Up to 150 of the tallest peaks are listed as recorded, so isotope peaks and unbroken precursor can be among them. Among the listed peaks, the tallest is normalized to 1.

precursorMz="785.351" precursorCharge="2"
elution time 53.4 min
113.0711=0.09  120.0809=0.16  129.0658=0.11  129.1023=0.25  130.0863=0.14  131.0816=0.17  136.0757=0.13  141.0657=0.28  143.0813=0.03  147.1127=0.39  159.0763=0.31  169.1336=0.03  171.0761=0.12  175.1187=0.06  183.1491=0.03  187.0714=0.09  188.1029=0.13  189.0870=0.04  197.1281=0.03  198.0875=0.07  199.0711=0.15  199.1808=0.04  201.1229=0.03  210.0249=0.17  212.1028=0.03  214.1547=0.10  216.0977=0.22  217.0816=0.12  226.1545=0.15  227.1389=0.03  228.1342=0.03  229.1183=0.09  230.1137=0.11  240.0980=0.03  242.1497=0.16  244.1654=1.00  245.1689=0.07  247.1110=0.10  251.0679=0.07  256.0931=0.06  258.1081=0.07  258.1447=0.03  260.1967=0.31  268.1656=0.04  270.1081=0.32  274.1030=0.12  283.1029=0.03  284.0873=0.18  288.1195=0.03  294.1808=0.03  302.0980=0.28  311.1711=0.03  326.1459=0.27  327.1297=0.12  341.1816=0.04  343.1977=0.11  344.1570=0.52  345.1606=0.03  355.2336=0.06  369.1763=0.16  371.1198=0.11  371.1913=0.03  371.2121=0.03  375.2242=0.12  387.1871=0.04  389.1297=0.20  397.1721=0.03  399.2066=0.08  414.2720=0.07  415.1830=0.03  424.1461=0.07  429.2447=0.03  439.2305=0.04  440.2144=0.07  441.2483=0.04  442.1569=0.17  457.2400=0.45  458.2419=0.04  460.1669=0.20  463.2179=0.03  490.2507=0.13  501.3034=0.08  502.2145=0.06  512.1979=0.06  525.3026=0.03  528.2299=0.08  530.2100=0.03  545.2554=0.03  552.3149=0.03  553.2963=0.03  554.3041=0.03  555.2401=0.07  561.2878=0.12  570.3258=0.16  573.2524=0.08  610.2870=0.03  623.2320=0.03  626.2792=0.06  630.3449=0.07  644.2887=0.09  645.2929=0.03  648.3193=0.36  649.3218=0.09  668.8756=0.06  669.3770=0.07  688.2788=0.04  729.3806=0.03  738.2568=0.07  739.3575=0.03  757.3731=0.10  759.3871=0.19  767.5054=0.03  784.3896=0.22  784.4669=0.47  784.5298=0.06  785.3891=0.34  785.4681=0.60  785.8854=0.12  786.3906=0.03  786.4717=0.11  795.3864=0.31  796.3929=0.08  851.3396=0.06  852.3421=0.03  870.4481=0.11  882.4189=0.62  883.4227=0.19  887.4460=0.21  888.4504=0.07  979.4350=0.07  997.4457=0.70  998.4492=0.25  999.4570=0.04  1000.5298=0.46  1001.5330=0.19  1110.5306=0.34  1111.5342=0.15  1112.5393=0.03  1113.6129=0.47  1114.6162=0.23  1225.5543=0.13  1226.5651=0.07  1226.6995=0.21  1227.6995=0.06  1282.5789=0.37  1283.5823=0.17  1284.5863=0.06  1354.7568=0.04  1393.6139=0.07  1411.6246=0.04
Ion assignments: 147.1127 is y1 +K; 260.1967 is y2 +I; 375.2242 is y3 +D; 490.2507 is y4 +D; 561.2878 is y5 +A; 648.3193 is y6 +S; 795.3864 is y7 +F; 882.4189 is y8 +S; 997.4457 is y9 +D; 1110.5306 is y10 +L; 1225.5543 is y11 +D; 1282.5789 is y12 +G; 1411.6246 is y13 +E; 159.0763 is b2 +AS; 288.1195 is b3 +E; 460.1669 is b5 +GD; 573.2524 is b6 +L; 688.2788 is b7 +D; 129.1023 is y1-H2O; 130.0863 is y1-NH3; 979.4350 is y9-H2O; 1393.6139 is y13-H2O; 141.0657 is b2-H2O; 270.1081 is b3-H2O; 327.1297 is b4-H2O; 442.1569 is b5-H2O; 555.2401 is b6-H2O; 131.0816 is a2; 545.2554 is a6; 256.0931 is internal SEG-H2O; 274.1030 is internal SEG; 284.0873 is internal EGD-H2O; 302.0980 is internal EGD; 389.1297 is internal SEGD; 415.1830 is internal EGDL; 463.2179 is internal LDSF; 120.0809 is F immonium; 649.3218 is y6 isotope; 796.3929 is y7 isotope; 883.4227 is y8 isotope; 998.4492 is y9 isotope; 999.4570 is y9 2nd isotope; 1111.5342 is y10 isotope; 1112.5393 is y10 2nd isotope; 1226.5651 is y11 isotope; 1283.5823 is y12 isotope; 1284.5863 is y12 2nd isotope
Interpretation: ASEGDLDSFSADDIK, probability 99%
Mods: none; Theoretical neutral mass: 1568.6842 Da; Intensity explained: 42%; Bond coverage: 13 of 14; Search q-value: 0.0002
Likely co-fragmented peptide: NTQIILQEESGIPK (2+), giving 216.0977 is b2; 244.1654 is y2; 344.1570 is b3; 414.2720 is y4; 457.2400 is b4; 501.3034 is y5; 570.3258 is b5; 630.3449 is y6; 759.3871 is y7; 887.4460 is y8; 1000.5298 is y9; 1113.6129 is y10; 1226.6995 is y11; 1354.7568 is y12

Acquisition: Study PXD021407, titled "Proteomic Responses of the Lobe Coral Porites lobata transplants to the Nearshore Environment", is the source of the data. The sample was prepared from Porites lobata. Conditions of this sample: material: coral fragment; extract: host S9 post-mitochondrial protein fraction, tryptic digest. Peptides were produced with trypsin as the protease. Tandem mass spectra were obtained on Q Exactive by means of HCD fragmentation.